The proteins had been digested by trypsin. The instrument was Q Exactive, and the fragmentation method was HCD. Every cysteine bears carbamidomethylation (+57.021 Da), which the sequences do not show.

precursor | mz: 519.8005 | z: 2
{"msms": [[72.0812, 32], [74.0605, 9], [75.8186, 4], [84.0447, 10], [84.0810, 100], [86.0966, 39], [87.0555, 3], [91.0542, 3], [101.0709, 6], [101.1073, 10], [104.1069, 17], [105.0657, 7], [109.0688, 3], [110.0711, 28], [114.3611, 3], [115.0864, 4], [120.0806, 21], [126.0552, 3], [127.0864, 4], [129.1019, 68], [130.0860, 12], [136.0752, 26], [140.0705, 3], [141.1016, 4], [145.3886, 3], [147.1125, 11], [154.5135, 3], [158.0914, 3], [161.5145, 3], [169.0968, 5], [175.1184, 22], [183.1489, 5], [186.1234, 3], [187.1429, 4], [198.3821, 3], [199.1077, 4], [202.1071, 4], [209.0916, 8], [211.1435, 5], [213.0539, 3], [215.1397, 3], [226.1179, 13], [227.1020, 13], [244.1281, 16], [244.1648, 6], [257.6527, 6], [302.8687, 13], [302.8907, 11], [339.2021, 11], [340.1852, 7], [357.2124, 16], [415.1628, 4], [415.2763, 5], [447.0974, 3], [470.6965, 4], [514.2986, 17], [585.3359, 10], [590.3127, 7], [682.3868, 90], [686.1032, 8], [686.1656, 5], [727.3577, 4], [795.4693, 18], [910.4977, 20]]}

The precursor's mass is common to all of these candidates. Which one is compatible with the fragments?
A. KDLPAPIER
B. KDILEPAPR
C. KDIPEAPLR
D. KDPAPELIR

A, which is KDLPAPIER.

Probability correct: 99%
Peak annotations: 84.0447 Imm-E-H2O; 84.0810 Imm-K-NH3; 86.0966 Imm-L/I; 101.1073 a1+; 158.0914 y1-NH3+; 175.1184 y1+; 226.1179 b2-H2O+; 227.1020 b2-NH3+; 244.1281 b2+; 257.6527 y4++; 339.2021 b3-H2O+; 340.1852 b3-NH3+; 357.2124 b3+; 514.2986 y4+; 585.3359 y5+; 682.3868 y6+; 795.4693 y7+; 910.4977 y8+